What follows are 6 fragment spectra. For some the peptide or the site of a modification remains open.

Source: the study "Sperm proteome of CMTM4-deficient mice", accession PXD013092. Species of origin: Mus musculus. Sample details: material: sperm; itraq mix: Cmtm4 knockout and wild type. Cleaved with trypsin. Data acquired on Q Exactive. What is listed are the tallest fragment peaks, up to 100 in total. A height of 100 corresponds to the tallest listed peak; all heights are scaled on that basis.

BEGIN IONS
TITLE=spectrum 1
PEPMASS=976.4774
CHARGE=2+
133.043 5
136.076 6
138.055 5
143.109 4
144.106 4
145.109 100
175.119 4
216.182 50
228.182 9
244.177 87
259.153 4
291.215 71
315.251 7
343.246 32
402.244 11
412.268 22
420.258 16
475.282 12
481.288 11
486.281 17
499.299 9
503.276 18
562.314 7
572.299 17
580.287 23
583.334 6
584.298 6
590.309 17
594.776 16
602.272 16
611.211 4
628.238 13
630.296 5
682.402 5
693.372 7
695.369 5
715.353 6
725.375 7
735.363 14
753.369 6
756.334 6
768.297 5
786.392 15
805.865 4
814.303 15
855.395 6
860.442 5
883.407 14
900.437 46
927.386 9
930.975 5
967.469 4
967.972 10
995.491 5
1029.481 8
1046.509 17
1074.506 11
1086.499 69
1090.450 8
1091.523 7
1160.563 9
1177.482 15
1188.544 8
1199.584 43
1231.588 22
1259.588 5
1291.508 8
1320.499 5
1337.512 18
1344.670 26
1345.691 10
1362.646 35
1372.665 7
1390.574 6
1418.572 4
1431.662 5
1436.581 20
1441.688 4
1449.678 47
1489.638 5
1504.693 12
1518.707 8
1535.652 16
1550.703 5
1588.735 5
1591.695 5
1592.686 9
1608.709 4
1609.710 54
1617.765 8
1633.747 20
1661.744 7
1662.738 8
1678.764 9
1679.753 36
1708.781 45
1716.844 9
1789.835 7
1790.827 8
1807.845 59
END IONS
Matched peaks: 291.215 = y1, 420.258 = y2, 580.287 = y3, 693.372 = y4, 1029.481 = y7, 1086.499 = y8, 1199.584 = y9, 1362.646 = y10, 1449.678 = y11, 1609.710 = y12, 1708.781 = y13, 244.177 = b1, 343.246 = b2, 503.276 = b3, 590.309 = b4, 753.369 = b5, 1074.506 = b8, 1188.544 = b9, 1259.588 = b10, 1372.665 = b11, 1661.744 = b13, 402.244 = y2-H2O, 860.442 = y6-H2O, 1431.662 = y11-H2O, 1591.695 = y12-H2O, 1592.686 = y12-NH3, 572.299 = b4-H2O, 735.363 = b5-H2O, 216.182 = a1, 315.251 = a2, 475.282 = a3, 562.314 = a4, 725.375 = a5, 1046.509 = a8, 1231.588 = a10, 1344.670 = a11, 1633.747 = a13, 967.469 = precursor-H2O++, 967.972 = precursor-NH3++, 133.043 = imm C(cam), 136.076 = imm Y, 145.109 = cleaved tag, 1662.738 = b13 iso1
Best match: [+144.1021]-VVC[+57.0215]SYLGENALC[+57.0215]EK[+144.1021] with a sodium ion in place of a proton (+21.982 Da); the site is not settled (90%)

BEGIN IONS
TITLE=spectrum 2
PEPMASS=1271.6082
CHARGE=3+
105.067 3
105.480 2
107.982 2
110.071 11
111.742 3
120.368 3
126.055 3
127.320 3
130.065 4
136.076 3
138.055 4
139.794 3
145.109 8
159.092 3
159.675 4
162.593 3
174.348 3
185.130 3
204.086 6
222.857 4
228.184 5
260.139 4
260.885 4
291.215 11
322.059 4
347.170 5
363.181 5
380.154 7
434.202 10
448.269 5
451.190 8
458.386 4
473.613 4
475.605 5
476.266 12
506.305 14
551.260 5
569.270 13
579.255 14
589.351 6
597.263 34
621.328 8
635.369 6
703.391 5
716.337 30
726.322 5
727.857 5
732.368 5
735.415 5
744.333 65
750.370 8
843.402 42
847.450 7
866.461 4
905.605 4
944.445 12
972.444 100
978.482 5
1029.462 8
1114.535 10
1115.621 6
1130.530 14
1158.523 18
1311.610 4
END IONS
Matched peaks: 291.215 = y1, 506.305 = y3, 621.328 = y4, 750.370 = y5, 978.482 = y7, 744.333 = y10++, 363.181 = b2, 476.266 = b3, 589.351 = b4, 703.391 = b5, 866.461 = b6, 727.857 = b10++, 732.368 = y5-H2O, 1114.535 = b8-NH3, 448.269 = a3, 110.071 = imm H, 136.076 = imm Y, 159.092 = imm W, 145.109 = cleaved tag
Best match: [+144.1021]-SMLLNYQHHWIVDNMPVTWC[+57.0215]YEVEDSQK[+144.1021] selected as M+2 (85%)
Elemental formula: C165[13C]6H252N42[15N]2O49S3 | Bond coverage: 12 of 27 | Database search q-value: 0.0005 | Taxon: Mus musculus

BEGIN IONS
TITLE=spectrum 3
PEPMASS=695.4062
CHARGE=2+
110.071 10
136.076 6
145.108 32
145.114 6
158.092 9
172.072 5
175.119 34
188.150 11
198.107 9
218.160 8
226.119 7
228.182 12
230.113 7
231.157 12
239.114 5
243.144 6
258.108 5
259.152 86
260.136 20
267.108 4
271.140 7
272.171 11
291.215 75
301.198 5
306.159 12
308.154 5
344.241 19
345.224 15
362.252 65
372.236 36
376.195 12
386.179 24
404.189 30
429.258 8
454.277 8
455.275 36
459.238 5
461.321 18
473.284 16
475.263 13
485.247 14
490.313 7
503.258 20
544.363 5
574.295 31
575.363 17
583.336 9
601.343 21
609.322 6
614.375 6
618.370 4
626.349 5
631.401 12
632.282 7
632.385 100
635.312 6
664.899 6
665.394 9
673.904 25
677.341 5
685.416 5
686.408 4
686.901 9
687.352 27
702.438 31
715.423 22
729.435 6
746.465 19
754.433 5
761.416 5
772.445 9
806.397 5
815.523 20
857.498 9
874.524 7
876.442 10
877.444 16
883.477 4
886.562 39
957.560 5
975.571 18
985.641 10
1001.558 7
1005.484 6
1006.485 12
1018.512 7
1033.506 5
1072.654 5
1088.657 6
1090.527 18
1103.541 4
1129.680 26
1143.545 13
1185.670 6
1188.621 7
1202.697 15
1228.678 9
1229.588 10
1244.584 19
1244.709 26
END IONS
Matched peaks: 175.119 = y1, 272.171 = y2, 544.363 = y3, 631.401 = y4, 702.438 = y5, 815.523 = y6, 886.562 = y7, 1072.654 = y9, 1129.680 = y10, 260.136 = b1, 404.189 = b3, 503.258 = b4, 574.295 = b5, 158.092 = y1-NH3, 614.375 = y4-NH3, 685.416 = y5-NH3, 386.179 = b3-H2O, 485.247 = b4-H2O, 376.195 = a3, 475.263 = a4, 145.108 = cleaved tag
Best match: [+144.1021]-DGSVAIASK[+144.1021]PR selected as M+1 (99%)
Elemental formula: C54[13C]6H105N17[15N]2O18 | Bond coverage: 10 of 10 | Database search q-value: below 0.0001 | Taxon: Mus musculus

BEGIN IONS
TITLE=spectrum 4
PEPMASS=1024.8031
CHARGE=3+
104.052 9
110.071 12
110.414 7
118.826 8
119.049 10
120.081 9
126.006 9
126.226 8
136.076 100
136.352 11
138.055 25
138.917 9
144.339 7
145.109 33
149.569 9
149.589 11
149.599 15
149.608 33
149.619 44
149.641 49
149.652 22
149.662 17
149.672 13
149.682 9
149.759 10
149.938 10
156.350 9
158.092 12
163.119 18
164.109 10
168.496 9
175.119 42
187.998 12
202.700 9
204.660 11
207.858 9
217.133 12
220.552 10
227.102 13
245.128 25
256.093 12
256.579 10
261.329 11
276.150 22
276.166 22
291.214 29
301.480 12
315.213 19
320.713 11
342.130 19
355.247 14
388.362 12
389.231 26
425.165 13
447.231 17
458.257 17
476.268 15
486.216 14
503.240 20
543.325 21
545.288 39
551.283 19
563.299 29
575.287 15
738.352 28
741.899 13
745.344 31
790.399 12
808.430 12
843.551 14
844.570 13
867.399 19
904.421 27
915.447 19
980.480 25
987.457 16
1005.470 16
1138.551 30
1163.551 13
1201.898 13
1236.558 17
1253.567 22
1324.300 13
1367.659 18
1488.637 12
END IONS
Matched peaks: 175.119 = y1, 447.231 = y4, 575.287 = y5, 738.352 = y6, 867.399 = y7, 980.480 = y8, 1138.551 = y10, 1253.567 = y11, 276.150 = b1, 389.231 = b2, 476.268 = b3, 563.299 = b4, 904.421 = b7, 1005.470 = b8, 158.092 = y1-NH3, 1236.558 = y11-NH3, 458.257 = b3-H2O, 545.288 = b4-H2O, 987.457 = b8-H2O, 342.130 = internal PED, 104.052 = imm M, 136.076 = imm Y, 145.109 = cleaved tag
Best match: [+144.1021]-MLSSPEDTMYYNQLN[+0.9840]GTLEYQGSQR selected as M+2 (90%)
Elemental formula: C128[13C]3H200N33[15N]O47S2 | Bond coverage: 14 of 24 | Taxon: Mus musculus

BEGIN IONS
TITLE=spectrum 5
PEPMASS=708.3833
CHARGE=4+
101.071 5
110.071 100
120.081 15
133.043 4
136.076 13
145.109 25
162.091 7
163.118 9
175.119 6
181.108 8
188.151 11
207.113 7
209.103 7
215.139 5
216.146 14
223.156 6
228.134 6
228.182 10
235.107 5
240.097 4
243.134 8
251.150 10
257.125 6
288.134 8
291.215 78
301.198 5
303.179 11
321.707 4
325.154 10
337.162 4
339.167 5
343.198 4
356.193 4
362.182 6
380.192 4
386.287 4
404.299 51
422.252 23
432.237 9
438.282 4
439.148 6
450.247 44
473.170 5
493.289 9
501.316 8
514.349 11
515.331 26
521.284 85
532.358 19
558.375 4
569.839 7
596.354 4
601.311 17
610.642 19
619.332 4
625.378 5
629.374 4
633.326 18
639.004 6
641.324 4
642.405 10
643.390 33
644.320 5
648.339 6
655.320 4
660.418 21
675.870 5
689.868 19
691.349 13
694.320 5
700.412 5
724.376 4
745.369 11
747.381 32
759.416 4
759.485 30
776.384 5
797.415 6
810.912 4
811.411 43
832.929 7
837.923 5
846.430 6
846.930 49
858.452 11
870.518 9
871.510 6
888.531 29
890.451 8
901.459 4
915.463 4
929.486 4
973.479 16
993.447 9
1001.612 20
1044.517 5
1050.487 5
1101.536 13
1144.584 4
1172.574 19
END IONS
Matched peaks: 291.215 = y1, 404.299 = y2, 532.358 = y3, 660.418 = y4, 759.485 = y5, 888.531 = y6, 1001.612 = y7, 569.839 = y8++, 216.146 = b1, 303.179 = b2, 450.247 = b3, 521.284 = b4, 993.447 = b8, 633.326 = b9++, 689.868 = b10++, 747.381 = b11++, 811.411 = b12++, 846.930 = b13++, 915.463 = b14++, 610.642 = b14+++, 648.339 = b15+++, 691.349 = b16+++, 724.376 = b17+++, 386.287 = y2-H2O, 514.349 = y3-H2O, 515.331 = y3-NH3, 642.405 = y4-H2O, 643.390 = y4-NH3, 870.518 = y6-H2O, 596.354 = y9-H2O++, 432.237 = b3-H2O, 837.923 = b13-H2O++, 188.151 = a1, 422.252 = a3, 493.289 = a4, 181.108 = internal AH-CO, 207.113 = internal SF-CO, 209.103 = internal AH, 215.139 = internal LE-CO, 223.156 = internal HL-CO, 228.134 = internal VQ, 235.107 = internal SF, 243.134 = internal LE, 251.150 = internal HL, 257.125 = internal QQ, 337.162 = internal QAH, 356.193 = internal VQQ, 362.182 = internal HLE-H2O, 380.192 = internal HLE, 473.170 = internal PMED, 501.316 = internal DK[+144.1021]L, 629.374 = internal K[+144.1021]LN[+0.9840]Q, 745.369 = internal PMEDK[+144.1021], 858.452 = internal PMEDK[+144.1021]L, 101.071 = imm Q, 110.071 = imm H, 120.081 = imm F, 145.109 = cleaved tag
Best match: [+144.1021]-ASFAPMEDK[+144.1021]LN[+0.9840]QAHLEVQQLK[+144.1021] (98%)
Elemental formula: C117[13C]9H204N31[15N]3O37S | Bond coverage: 17 of 20 | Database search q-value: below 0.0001 | Taxon: Mus musculus

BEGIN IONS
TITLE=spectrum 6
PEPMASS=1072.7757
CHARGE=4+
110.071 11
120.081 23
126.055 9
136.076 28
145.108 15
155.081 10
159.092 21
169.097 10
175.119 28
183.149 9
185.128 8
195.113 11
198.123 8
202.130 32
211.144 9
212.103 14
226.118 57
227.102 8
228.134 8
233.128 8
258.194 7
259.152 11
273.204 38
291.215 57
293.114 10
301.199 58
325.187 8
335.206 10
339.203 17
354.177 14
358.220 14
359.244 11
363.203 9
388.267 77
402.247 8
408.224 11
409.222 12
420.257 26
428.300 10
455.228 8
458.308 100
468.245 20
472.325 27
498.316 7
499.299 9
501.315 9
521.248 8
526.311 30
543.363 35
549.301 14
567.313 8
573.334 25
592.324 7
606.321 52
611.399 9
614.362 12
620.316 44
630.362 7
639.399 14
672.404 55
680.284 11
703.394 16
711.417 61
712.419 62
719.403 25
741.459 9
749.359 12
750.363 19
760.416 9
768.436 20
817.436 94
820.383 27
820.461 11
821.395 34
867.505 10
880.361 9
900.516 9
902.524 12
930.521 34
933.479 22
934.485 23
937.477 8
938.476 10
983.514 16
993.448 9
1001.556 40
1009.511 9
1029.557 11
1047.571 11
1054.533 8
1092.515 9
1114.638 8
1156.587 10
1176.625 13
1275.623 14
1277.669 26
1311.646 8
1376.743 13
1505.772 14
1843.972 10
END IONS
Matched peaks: 291.215 = y1, 420.257 = y2, 549.301 = y3, 606.321 = y4, 719.403 = y5, 820.461 = y6, 983.514 = y7, 1275.623 = y9, 258.194 = b1, 359.244 = b2, 472.325 = b3, 543.363 = b4, 703.394 = b5, 760.416 = b6, 817.436 = b7, 930.521 = b8, 1001.556 = b9, 1114.638 = b10, 273.204 = y1-H2O, 402.247 = y2-H2O, 902.524 = a8, 228.134 = internal GGI, 325.187 = internal LNP, 680.284 = internal PDC[+57.0215]LGH, 110.071 = imm H, 120.081 = imm F, 136.076 = imm Y, 145.108 = cleaved tag
Best match: [+144.1021]-LTLAC[+57.0215]GGIALNSFDDLNPDC[+57.0215]LGHAELVYEYTLGEEK[+144.1021] selected as M+2 (40%) or [+144.1021]-LTLAC[+57.0215]GGIALN[+0.9840]SFDDLNPDC[+57.0215]LGHAELVYEYTLGEEK[+144.1021] selected as M+1 (30%) or [+144.1021]-LTLAC[+57.0215]GGIALNSFDDLN[+0.9840]PDC[+57.0215]LGHAELVYEYTLGEEK[+144.1021] selected as M+1 (25%)
Taxon: Mus musculus